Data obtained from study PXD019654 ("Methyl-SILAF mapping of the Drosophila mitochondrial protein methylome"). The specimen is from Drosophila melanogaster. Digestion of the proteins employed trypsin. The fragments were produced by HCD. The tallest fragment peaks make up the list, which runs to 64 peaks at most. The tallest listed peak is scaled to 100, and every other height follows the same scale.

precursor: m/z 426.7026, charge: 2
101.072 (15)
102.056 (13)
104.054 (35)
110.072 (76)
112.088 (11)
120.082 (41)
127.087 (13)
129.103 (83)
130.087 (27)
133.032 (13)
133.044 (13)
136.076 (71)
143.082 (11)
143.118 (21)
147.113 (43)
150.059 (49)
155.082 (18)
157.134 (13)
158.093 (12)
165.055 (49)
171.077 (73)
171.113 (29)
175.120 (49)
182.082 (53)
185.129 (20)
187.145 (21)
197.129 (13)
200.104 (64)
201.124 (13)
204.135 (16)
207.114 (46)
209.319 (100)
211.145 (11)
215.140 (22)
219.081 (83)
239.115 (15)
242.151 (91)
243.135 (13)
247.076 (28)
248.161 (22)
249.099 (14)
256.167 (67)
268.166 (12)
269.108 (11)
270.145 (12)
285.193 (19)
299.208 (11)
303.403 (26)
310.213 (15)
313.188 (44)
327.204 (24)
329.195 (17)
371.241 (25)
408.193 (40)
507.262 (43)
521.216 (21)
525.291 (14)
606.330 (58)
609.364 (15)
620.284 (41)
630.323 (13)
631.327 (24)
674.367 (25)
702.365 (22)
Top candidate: DMVVC[+57.0215]TK
Confidence in the match: 99%
Mods: carbamidomethylation on C5
Formula: C34H61N9O12S2
Calculated mass: 851.3881 Da
Matched intensity: 23%
Bond coverage: 5 of 6
Termini: one end was not made by the enzyme
Ions assigned: Imm-M at 104.054, y_1-H2O at 129.103, y_1-NH3 at 130.087, Imm-C(cam) at 133.044, y_1 at 147.113, a_2 at 219.081, b_2 at 247.076, y_2 at 248.161, y_3 at 408.193, y_4 at 507.262, y_5 at 606.330